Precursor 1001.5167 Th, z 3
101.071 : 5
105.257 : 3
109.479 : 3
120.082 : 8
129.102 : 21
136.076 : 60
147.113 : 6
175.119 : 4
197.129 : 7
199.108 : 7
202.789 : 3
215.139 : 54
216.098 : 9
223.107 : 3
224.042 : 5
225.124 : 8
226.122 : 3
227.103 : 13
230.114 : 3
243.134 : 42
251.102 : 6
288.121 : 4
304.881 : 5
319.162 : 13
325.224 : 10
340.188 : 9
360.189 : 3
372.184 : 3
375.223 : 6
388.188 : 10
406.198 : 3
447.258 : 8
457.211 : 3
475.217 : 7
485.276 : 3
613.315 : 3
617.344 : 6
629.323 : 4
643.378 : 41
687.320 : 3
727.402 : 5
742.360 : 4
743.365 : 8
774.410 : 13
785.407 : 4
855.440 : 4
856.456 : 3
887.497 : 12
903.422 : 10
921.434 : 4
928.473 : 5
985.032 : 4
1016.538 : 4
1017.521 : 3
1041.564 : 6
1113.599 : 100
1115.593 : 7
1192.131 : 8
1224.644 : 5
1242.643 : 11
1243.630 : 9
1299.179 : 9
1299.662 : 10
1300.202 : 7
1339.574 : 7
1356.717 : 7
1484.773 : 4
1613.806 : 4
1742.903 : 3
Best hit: ELYSQTQAILNKEEIEPEIMPVKGDK
Conf.: firm, 99%
Molecular formula: C132H216N32O45S
Theoretical neutral mass: 3001.5318 Da
Mass error: -1.2 ppm
Explained intensity: 76%
Cleavages seen: 14 of 25
Peak identities:
1113.60 → y10
136.08 → Imm-Y
215.14 → a2
243.13 → b2
643.38 → y6
129.10 → y1-H2O
227.10 → internal-EP
319.16 → y3
887.50 → y8
1242.64 → y11
903.42 → b8-H2O
388.19 → b3-H2O
325.22 → internal-PVK
1243.63 → b11-H2O
1299.18 → y23²⁺
216.10 → internal-SQ
340.19 → internal-IEP
225.12 → b2-H2O
447.26 → y4
199.11 → internal-EP-CO
475.22 → b4-H2O
197.13 → internal-PV
147.11 → y1
1041.56 → y18²⁺
251.10 → internal-YS
928.47 → y16²⁺
101.07 → Imm-Q
921.43 → b8
1484.77 → y13
1016.54 → y9
1613.81 → y14
1742.90 → b15-H2O
485.28 → internal-LNKE
223.11 → internal-YS-CO
406.20 → b3
613.32 → y11-NH3²⁺
230.11 → internal-QT

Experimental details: Sample origin: Bacillus subtilis subsp. subtilis str. 168. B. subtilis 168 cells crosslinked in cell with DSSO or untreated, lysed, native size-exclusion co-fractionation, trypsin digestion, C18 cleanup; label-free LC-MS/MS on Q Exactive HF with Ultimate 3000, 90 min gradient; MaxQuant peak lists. Recorded for this sample: strain: 168. The enzyme used for digestion was trypsin.